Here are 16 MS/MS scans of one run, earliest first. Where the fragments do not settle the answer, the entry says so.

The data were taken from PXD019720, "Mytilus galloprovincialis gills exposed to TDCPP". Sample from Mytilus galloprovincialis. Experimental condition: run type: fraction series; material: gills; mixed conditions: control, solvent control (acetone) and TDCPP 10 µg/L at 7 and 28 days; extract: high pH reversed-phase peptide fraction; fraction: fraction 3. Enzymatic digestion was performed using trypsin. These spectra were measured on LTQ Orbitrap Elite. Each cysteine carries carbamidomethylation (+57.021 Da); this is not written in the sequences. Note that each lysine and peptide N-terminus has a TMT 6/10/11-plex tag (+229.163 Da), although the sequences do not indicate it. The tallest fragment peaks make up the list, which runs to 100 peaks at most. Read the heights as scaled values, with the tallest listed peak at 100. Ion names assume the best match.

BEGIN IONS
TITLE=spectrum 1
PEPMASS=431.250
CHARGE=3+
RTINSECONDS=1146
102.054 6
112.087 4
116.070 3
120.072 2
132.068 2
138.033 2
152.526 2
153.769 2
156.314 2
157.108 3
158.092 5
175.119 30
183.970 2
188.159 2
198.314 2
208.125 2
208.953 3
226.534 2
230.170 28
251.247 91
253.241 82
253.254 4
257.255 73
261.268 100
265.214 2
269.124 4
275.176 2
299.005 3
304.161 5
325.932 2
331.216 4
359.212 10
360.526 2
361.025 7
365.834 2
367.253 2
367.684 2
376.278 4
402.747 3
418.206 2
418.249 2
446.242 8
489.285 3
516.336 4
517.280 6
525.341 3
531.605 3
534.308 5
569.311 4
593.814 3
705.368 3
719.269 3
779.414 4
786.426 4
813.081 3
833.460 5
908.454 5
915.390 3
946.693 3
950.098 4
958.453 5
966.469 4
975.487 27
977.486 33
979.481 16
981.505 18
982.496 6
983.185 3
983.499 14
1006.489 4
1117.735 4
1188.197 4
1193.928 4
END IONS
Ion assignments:
ion	m/z
y1	175.119
y2	304.161
y3	418.206
b1	359.212
b2	446.242
b3	517.280
y1-H2O	157.108
y1-NH3	158.092
a1	331.216
a2	418.249
a3	489.285
imm(E)	102.054
imm(R-NH3)	112.087
intact tag	230.170
Suggested sequence: ESAKNER
Estimated probability: 75%
Lower-ranked matches: anything else [25%]

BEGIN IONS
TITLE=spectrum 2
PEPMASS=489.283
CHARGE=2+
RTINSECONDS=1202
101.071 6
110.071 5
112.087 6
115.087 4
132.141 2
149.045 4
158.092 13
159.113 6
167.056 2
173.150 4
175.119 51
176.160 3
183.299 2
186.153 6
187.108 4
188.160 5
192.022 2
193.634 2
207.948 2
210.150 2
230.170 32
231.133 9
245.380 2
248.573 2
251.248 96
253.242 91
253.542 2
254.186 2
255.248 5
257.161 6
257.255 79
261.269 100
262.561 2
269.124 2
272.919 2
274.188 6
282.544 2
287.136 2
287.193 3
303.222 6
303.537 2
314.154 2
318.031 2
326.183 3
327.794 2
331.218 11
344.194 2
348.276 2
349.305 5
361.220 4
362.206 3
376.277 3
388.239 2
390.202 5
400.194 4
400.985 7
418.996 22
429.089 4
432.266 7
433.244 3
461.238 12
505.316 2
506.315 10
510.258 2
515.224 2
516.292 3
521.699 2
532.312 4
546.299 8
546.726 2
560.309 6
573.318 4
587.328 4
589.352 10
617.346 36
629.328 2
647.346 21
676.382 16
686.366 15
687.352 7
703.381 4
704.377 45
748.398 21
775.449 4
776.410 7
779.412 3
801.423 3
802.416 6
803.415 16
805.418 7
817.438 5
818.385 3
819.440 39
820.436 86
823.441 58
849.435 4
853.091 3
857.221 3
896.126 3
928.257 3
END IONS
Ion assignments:
ion	m/z
y1	175.119
y2	274.188
y3	361.220
y5	546.299
y6	647.346
b1	331.218
b2	432.266
b4	617.346
b5	704.377
y1-NH3	158.092
y2-NH3	257.161
y3-NH3	344.194
b5-H2O	686.366
b5-NH3	687.352
a1	303.222
a4	589.352
a5	676.382
internal TGQ-H2O	269.124
internal TGQ	287.136
imm(Q)	101.071
imm(R-NH3)	112.087
intact tag	230.170
Suggested sequence: TTGQSVR
Estimated probability: 35%
Lower-ranked matches: anything else [65%]

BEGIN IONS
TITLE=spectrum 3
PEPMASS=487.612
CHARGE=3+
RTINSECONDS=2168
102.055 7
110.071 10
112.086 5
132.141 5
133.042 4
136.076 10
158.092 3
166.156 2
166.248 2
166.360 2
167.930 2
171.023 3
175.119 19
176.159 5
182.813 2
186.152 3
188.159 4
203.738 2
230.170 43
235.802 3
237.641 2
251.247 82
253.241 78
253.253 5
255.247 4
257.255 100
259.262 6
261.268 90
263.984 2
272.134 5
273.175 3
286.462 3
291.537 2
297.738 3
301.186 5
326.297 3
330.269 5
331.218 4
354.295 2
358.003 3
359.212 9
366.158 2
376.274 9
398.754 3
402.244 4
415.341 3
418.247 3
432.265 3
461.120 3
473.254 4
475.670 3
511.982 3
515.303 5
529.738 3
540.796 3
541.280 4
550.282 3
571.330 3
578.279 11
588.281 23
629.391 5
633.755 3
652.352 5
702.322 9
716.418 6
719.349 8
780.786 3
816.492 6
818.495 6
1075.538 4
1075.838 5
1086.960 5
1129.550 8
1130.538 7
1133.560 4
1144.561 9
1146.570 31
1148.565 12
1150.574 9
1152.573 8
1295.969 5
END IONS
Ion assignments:
ion	m/z
y1	175.119
y3	402.244
b1	359.212
b2	473.254
b3	588.281
b4	702.322
y1-NH3	158.092
y2-NH3	272.134
a1	331.218
imm(E)	102.055
imm(R-NH3)	112.086
intact tag	230.170
Suggested sequence: ENDNKLNR
Estimated probability: 75%
Lower-ranked matches: anything else [25%]

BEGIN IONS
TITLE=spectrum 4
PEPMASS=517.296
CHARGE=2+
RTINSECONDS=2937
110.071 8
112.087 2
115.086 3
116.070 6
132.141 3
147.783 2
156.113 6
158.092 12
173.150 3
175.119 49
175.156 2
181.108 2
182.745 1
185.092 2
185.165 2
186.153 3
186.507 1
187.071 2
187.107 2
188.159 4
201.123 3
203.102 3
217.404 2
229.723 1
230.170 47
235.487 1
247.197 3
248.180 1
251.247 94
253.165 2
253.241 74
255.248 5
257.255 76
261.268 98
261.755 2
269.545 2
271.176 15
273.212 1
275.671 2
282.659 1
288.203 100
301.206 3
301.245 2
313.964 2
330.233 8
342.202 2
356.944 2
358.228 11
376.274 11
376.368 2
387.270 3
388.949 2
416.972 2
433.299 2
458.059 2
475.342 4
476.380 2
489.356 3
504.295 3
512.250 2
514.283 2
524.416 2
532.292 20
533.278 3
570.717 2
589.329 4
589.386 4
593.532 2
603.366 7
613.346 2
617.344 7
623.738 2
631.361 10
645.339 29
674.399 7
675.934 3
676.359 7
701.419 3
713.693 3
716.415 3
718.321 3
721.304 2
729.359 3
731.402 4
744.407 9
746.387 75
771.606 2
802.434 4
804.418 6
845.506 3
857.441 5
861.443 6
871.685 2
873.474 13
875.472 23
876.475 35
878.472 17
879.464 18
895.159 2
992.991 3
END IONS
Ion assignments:
ion	m/z
y1	175.119
y2	288.203
y5	589.329
y6	676.359
b1	358.228
b3	532.292
b4	631.361
b5	746.387
y1-NH3	158.092
y2-NH3	271.176
b3-H2O	514.283
b4-H2O	613.346
b5-NH3	729.359
a1	330.233
a3	504.295
a4	603.366
imm(R-NH3)	112.087
intact tag	230.170
Suggested sequence: QSSVDLR
Estimated probability: 75%
Lower-ranked matches: anything else [25%]

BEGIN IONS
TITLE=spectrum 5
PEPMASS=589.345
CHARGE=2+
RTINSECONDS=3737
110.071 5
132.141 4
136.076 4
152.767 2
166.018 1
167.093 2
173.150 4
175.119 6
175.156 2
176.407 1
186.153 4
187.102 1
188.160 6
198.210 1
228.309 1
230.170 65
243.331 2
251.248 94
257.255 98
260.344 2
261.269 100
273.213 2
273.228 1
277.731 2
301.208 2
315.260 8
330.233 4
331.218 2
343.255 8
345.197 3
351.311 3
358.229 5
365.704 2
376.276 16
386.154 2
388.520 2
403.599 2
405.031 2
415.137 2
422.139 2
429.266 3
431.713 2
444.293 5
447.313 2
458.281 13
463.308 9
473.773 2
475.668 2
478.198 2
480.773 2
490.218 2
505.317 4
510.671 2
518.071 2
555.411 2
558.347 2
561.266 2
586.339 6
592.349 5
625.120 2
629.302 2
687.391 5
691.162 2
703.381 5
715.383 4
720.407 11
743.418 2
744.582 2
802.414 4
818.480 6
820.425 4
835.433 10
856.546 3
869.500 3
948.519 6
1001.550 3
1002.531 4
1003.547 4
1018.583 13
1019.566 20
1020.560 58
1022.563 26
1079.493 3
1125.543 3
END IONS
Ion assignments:
ion	m/z
y1	376.276
y2	463.308
y3	592.349
y5	720.407
b1	345.197
b2	458.281
b4	586.339
b5	715.383
b6	802.414
y5-NH3	703.381
a4	558.347
a5	687.391
intact tag	230.170
Suggested sequence: DIGAESK
Estimated probability: 25%
Lower-ranked matches: anything else [75%]

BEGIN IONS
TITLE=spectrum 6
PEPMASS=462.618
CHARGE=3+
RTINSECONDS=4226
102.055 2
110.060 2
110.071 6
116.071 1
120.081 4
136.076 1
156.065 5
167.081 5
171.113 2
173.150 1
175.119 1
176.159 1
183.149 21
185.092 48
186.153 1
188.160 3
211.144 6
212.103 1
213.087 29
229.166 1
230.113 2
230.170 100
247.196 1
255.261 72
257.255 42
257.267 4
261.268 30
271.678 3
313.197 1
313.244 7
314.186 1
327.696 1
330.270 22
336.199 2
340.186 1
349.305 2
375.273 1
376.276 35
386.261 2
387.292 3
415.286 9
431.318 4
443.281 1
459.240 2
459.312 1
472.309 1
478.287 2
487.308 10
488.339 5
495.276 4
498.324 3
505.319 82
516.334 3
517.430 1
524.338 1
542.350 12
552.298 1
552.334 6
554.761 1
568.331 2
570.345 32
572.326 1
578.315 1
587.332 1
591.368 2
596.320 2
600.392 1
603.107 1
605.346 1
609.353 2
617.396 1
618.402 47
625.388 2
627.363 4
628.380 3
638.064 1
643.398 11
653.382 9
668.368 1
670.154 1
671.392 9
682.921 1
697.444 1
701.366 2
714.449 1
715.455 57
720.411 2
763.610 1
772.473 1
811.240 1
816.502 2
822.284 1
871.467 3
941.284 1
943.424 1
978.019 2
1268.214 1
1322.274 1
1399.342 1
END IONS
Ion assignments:
ion	m/z
y1	376.276
y2	505.319
y3	618.402
y4	715.455
b2	443.281
b4	671.392
y2-H2O	487.308
y3-H2O	600.392
y4-H2O	697.444
b4-H2O	653.382
a2	415.286
a4	643.398
internal PLE	340.186
imm(E)	102.055
intact tag	230.170
Suggested sequence: VNLDPLEK
Estimated probability: 80%
Lower-ranked matches: anything else [20%]

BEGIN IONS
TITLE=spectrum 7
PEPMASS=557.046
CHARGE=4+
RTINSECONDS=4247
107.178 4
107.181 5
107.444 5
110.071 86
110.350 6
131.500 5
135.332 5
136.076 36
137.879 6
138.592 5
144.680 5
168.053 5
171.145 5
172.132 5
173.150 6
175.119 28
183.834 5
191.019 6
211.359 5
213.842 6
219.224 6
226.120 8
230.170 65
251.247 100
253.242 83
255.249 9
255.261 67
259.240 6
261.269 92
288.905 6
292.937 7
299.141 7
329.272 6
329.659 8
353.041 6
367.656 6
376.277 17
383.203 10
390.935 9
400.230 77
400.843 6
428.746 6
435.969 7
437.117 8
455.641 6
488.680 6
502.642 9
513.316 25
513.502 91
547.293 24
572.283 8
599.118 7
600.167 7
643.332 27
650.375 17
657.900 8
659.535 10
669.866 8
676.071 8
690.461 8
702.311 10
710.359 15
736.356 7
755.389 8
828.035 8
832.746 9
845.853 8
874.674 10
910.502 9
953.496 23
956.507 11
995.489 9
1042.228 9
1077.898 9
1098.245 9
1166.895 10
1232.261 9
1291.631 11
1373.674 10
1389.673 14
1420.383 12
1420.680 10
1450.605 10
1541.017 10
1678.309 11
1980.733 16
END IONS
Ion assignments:
ion	m/z
y1	175.119
y3	400.230
y4	513.316
y5	650.375
y8	995.489
b3	547.293
b4	710.359
y3-NH3	383.203
b12-NH3^2+	953.496
imm(H)	110.071
imm(Y)	136.076
intact tag	230.170
Suggested sequence: TSEYYKTDEHLPQR
Estimated probability: 95%
Modifications: only the fixed ones; Share of listed intensity explained: 29%; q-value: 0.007; Stretches of unproven order: T1-E3, Y5-K6, T7-E9, P12-Q13

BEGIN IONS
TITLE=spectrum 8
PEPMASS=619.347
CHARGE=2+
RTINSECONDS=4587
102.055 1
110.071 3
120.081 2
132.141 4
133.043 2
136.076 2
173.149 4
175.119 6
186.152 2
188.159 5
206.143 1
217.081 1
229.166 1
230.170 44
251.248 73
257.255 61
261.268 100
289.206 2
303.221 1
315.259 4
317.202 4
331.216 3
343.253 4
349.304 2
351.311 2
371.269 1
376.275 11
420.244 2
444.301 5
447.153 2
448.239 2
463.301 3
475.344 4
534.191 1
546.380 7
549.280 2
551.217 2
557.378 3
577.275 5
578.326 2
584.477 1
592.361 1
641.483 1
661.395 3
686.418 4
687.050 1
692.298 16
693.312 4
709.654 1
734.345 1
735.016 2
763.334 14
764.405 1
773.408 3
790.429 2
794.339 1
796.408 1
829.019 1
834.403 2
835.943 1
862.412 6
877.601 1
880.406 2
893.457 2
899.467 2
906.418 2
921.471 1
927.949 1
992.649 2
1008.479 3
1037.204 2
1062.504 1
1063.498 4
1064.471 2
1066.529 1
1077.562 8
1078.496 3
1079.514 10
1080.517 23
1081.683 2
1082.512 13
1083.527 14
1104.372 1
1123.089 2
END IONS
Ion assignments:
ion	m/z
y1	376.275
y2	475.344
y3	546.380
b1	317.202
b2	448.239
b6	862.412
a1	289.206
a2	420.244
imm(E)	102.055
intact tag	230.170
Suggested sequence: SMEDAVK
Estimated probability: 70%
Lower-ranked matches: anything else [30%]

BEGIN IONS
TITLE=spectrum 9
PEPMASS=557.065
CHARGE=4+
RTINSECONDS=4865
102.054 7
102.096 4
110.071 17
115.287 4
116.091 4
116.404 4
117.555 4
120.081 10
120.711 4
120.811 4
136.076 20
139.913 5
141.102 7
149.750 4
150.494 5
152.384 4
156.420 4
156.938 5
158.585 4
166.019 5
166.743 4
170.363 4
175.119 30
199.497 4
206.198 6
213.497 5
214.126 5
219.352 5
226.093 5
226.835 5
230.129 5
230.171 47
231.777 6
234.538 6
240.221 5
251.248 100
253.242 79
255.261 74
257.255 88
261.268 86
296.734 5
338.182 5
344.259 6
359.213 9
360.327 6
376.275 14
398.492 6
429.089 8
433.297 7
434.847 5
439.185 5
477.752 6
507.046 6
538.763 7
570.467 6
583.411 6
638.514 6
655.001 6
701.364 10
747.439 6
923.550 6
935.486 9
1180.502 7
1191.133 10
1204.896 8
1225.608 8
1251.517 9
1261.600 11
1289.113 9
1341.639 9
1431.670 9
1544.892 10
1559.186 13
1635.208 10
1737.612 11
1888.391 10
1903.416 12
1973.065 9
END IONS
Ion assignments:
ion	m/z
y1	175.119
y2	338.182
y5	923.550
b1	359.213
b4	701.364
imm(E)	102.054
imm(Y)	136.076
intact tag	230.171
Suggested sequence: ELNDKEDDKIYR
Estimated probability: 60%
Lower-ranked matches: anything else [40%]

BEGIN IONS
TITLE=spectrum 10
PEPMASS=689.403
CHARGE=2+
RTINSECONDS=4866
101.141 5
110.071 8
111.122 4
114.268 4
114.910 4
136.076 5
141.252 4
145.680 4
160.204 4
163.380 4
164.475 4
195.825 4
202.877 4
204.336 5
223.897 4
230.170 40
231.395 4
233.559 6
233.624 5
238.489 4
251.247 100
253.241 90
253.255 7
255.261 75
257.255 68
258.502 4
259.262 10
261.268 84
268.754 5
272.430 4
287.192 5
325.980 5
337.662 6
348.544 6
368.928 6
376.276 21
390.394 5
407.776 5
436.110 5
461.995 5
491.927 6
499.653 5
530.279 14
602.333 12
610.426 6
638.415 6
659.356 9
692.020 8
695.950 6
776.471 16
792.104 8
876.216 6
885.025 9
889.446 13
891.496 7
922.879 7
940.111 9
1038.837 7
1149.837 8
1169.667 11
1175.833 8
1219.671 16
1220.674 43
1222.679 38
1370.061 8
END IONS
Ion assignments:
ion	m/z
y1	376.276
y5	776.471
y6	891.496
b1	287.192
b4	602.333
b5	659.356
b7	889.446
intact tag	230.170
Suggested sequence: GVTDGTEIK
Estimated probability: 85%
Lower-ranked matches: anything else [15%]
Modifications: only the fixed ones; Share of listed intensity explained: 13%; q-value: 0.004; Stretches of unproven order: V2-T3, T6-E7

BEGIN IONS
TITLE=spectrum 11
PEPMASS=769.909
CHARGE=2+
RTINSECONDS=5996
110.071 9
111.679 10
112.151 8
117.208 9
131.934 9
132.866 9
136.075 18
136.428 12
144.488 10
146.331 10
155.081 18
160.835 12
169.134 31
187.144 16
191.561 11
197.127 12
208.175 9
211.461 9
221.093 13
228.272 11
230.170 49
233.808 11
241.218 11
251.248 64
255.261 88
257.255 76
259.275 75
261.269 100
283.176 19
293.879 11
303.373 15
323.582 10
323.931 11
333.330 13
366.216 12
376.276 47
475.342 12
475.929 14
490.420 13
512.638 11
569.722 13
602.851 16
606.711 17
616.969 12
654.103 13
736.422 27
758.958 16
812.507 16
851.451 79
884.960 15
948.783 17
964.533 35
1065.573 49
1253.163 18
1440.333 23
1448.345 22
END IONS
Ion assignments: -
Suggested sequence: unassigned

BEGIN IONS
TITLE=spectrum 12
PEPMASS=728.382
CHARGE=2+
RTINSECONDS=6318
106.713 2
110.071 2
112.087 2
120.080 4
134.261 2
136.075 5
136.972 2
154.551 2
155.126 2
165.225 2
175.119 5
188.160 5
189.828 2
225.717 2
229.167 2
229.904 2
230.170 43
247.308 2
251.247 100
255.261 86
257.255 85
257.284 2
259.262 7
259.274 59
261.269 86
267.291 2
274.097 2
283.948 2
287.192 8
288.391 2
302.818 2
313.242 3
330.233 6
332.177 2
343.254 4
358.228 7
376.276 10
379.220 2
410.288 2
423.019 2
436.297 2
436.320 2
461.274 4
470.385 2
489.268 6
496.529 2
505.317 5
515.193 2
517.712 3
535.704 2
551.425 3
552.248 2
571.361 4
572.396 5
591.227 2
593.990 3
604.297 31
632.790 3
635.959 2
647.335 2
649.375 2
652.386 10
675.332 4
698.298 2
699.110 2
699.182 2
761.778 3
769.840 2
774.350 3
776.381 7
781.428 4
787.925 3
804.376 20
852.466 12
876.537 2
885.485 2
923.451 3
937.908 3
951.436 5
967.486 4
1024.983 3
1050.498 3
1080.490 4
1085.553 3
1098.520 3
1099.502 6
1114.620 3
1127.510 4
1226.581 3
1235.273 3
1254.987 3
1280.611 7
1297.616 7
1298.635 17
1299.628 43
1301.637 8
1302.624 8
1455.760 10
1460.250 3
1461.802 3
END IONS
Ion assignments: -
Suggested sequence: no confident match

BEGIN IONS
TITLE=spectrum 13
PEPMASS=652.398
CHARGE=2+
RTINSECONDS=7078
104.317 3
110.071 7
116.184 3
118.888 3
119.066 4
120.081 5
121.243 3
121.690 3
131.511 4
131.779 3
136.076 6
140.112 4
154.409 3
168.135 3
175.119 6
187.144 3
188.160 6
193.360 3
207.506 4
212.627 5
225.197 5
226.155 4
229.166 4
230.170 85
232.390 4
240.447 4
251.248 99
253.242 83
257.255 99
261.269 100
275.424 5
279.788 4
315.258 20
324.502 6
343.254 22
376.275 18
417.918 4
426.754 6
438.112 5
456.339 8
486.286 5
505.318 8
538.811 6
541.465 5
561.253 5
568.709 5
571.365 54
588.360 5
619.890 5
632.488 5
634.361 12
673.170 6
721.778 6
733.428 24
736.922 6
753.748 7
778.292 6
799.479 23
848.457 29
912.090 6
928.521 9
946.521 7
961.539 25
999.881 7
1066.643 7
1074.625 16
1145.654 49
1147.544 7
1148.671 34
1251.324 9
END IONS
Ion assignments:
ion	m/z
y1	376.275
y2	505.318
y3	634.361
y4	733.428
y5	848.457
y6	961.539
b1	343.254
b2	456.339
b3	571.365
b5	799.479
b6	928.521
a1	315.258
intact tag	230.170
Suggested sequence: LIDVEEK
Estimated probability: 85%
Lower-ranked matches: anything else [15%]
Modifications: only the fixed ones; Share of listed intensity explained: 31%; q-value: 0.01; Stretches of unproven order: none

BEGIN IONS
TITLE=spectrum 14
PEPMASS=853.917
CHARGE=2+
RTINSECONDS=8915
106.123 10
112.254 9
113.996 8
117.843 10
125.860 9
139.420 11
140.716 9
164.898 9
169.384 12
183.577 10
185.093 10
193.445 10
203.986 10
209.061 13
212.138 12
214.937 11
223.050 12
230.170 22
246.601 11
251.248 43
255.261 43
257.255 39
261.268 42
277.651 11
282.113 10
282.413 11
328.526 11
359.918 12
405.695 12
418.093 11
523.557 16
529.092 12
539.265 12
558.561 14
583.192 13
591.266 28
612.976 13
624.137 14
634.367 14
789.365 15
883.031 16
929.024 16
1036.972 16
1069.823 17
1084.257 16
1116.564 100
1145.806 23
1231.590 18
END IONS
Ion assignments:
ion	m/z
y9	1116.564
y10	1231.590
b3	591.266
b5	789.365
intact tag	230.170
Suggested sequence: MDDPTVLWSEER
Estimated probability: 45%
Lower-ranked matches: anything else [55%]

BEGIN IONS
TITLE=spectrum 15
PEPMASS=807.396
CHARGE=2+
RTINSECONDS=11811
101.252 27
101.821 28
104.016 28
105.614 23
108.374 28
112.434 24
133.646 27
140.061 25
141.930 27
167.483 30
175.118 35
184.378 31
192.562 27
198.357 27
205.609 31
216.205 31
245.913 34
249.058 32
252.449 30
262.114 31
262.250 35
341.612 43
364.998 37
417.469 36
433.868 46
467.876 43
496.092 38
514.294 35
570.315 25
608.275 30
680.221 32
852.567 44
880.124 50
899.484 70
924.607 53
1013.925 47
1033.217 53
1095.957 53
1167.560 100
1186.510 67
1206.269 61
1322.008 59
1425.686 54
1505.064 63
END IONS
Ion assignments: -
Suggested sequence: no reliable match

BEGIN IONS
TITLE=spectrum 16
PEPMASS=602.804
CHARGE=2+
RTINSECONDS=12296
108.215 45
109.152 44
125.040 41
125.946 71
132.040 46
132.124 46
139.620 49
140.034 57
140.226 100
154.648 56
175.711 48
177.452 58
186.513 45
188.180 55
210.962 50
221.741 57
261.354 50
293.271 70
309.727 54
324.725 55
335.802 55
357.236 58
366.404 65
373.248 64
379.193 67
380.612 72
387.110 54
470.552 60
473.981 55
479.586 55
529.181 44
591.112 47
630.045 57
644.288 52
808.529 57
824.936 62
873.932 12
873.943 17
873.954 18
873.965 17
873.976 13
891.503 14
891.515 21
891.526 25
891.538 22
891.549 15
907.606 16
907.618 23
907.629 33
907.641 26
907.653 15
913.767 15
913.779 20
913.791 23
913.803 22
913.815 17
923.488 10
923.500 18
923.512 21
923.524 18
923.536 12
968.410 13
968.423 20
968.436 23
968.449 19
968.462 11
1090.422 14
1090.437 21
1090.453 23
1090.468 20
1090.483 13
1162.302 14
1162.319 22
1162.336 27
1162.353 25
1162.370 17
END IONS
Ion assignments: -
Suggested sequence: unassigned